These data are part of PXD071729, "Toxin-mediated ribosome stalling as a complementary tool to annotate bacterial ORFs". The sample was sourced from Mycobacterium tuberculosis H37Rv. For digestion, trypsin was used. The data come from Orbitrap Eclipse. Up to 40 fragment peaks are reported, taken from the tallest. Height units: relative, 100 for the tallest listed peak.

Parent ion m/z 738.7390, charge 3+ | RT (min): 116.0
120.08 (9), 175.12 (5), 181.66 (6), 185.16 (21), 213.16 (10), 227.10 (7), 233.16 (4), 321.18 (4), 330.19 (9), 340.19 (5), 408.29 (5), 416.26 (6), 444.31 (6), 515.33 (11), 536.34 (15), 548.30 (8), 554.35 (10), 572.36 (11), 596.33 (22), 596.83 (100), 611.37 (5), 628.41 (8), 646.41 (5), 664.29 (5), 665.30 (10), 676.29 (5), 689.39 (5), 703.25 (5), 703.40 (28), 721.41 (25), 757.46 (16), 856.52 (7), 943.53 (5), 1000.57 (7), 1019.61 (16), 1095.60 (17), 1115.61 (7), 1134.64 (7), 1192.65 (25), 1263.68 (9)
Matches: {"LFSLEVPEIADGSVEIVAVAR": 0.90}
Theoretical neutral mass: 2213.1943 Da
Intensity explained: 17%
Backbone bonds with an ion: 9 of 20
Source protein: Transcription termination/antitermination protein NusA (nusA, P9WIV3)
Position in protein: 192-212
Taxon: Mycobacterium tuberculosis
Precursor neutral mass: 2213.195 Da
Annotation:
120.08 9 immonium F
175.12 5 y1
181.66 6 none
185.16 21 none
213.16 10 none
227.10 7 none
233.16 4 a2
321.18 4 none
330.19 9 none
340.19 5 none
408.29 5 none
416.26 6 y4
444.31 6 none
515.33 11 y5
536.34 15 none
548.30 8 none
554.35 10 none
572.36 11 none
596.33 22 none
596.83 100 none
611.37 5 none
628.41 8 y6
646.41 5 none
664.29 5 none
665.30 10 none
676.29 5 none
689.39 5 b6
703.25 5 none
703.40 28 none
721.41 25 none
757.46 16 y7
856.52 7 y8
943.53 5 none
1000.57 7 y10
1019.61 16 none
1095.60 17 none
1115.61 7 y11
1134.64 7 none
1192.65 25 none
1263.68 9 none